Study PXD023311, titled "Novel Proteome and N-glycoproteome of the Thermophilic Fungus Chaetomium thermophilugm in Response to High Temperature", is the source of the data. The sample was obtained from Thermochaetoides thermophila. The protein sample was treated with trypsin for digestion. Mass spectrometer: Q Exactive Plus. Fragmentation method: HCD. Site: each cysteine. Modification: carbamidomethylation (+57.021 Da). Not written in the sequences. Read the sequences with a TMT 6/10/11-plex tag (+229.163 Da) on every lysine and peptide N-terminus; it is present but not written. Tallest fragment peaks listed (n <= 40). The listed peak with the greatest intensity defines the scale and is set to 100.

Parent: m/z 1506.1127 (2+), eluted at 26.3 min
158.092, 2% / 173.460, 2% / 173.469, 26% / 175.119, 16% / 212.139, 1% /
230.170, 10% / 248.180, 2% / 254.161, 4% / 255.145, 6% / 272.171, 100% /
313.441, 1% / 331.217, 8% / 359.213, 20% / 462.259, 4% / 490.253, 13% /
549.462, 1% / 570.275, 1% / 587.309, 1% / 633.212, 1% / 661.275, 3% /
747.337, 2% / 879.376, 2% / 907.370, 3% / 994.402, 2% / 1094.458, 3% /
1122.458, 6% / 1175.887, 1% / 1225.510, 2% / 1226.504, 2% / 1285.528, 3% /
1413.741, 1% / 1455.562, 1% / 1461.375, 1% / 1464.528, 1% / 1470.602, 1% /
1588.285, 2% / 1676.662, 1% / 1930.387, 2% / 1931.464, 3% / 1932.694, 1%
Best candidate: EMPCCSQYGQCGVGAYCLGGCDPR
Assignment confidence: 99%
Modified residues: only the fixed ones | Error: -1.8 ppm | Explained intensity: 81% | Backbone bonds with an ion: 13 of 23 | Protein match: Putative cell wall protein (CTHT_0072510, G0SFX7) | Position in protein: 34-57 | Species: Chaetomium thermophilum | Precursor neutral mass: 3010.211 Da | Residues whose order the peaks leave open: G9-Q10, C11-V13, G14-L18, G19-D22
Fragment assignments: y2 272.171, b1 359.213, y1 175.119, b2 490.253, cleaved tag 230.170, a1 331.217, y2-NH3 255.145, b7 1122.458, y2-H2O 254.161, a2 462.259, b8 1285.528, a7 1094.458, b5 907.370, y6 661.275, y1-NH3 158.092, b6 994.402, b4 747.337, y11 iso1 1226.504, a5 879.376, y11 1225.510, b3 587.309, b10 1470.602, int. PCCSQ 633.212